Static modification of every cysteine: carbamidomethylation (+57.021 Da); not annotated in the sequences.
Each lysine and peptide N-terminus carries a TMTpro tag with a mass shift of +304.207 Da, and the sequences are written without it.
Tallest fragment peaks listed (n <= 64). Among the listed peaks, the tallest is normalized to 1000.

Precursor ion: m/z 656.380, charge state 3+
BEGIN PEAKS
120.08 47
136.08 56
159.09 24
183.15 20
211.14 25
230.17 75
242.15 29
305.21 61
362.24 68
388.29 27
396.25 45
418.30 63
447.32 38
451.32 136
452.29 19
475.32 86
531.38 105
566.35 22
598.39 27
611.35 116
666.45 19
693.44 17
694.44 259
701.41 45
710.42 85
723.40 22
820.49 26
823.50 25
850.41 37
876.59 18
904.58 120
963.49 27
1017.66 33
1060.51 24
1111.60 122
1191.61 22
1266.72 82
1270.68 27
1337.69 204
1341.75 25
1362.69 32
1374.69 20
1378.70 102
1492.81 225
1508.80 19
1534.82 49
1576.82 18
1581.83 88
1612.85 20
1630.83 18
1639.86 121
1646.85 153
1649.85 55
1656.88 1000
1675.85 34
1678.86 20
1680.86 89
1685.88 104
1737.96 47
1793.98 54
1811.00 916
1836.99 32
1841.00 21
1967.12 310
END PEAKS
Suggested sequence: unidentified
Measured neutral mass: 1966.118 Da

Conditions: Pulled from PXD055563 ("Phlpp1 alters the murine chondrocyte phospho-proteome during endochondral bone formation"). Source species: Mus musculus. Recorded for this sample: material: chondrocytes; extract: total protein (unenriched); fraction: 02. Enzyme: trypsin. Instrument: Orbitrap Fusion Lumos.